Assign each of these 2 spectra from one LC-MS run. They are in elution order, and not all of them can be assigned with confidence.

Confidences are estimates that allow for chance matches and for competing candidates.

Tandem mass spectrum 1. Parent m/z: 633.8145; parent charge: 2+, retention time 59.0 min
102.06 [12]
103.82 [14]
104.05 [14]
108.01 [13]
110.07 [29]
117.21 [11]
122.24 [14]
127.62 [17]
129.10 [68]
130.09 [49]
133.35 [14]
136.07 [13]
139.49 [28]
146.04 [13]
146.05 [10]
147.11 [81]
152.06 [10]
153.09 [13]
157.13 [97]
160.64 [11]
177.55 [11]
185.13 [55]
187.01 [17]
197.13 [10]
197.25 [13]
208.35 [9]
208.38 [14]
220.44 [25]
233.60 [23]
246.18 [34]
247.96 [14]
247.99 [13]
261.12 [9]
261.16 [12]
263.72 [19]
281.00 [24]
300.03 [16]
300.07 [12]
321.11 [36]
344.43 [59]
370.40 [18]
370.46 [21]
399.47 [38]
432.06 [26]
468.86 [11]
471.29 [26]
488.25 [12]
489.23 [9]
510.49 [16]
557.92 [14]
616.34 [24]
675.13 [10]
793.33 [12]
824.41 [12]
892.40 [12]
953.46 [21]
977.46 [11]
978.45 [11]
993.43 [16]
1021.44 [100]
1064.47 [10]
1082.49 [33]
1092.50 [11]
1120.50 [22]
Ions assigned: y1 (147.11); y2 (246.18); y8 (824.41); y9 (953.46); y10 (1082.49); b2 (185.13); b8 (793.33); b9 (892.40); b10 (1021.44); b11 (1120.50); y1-H2O (129.10); y1-NH3 (130.09); y10-H2O (1064.47); a2 (157.13); immonium E (102.06)
Candidate peptides:
- ALEEAGAEVEVK plus a sodium ion in place of a proton (+21.982 Da), site not determined | 90%
Measured neutral mass: 1265.614 Da

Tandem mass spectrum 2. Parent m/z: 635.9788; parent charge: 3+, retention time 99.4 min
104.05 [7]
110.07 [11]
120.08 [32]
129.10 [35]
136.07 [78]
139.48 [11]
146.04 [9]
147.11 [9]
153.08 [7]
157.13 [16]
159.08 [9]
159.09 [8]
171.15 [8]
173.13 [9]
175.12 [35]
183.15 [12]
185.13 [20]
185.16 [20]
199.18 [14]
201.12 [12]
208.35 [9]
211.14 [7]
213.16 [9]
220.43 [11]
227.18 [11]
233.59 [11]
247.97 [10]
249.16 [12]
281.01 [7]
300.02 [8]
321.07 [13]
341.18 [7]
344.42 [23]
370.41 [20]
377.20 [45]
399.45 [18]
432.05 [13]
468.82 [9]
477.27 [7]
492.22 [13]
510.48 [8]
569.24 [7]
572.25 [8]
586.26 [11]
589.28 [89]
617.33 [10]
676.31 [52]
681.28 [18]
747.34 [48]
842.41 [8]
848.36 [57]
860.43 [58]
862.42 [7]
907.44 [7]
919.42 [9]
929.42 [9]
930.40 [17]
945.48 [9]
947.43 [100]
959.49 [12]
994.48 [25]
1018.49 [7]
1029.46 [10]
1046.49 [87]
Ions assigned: y1 (175.12); y3 (377.20); y4 (492.22); y5 (589.28); y6 (676.31); y7 (747.34); y8 (860.43); y9 (959.49); b3 (341.18); b5 (586.26); b7 (848.36); b8 (947.43); b9 (1046.49); y5-NH3 (572.25); y8-H2O (842.41); b5-NH3 (569.24); b8-H2O (929.42); b8-NH3 (930.40); b9-NH3 (1029.46); a9 (1018.49); int IA-CO (157.13); int AS (159.08); int IA (185.13); int VI-CO (185.16); int VI (213.16); immonium M (104.05); immonium F (120.08)
Candidate peptides:
- (+26)-KGEMNFDVVIASPDAMR | 45%
Measured neutral mass: 1904.915 Da

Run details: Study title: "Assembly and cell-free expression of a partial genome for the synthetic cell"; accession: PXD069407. A multicistronic plasmid carrying several genes relevant to a synthetic cell, forming a partial minimal genome, was expressed in the recombinant PURE cell-free system. Sample conditions: material: cell-free expression reaction (PURE system); time: 16 h at 37 °C; extract: tryptic digest. Digestion protease: trypsin. Note that the instrument was Q Exactive.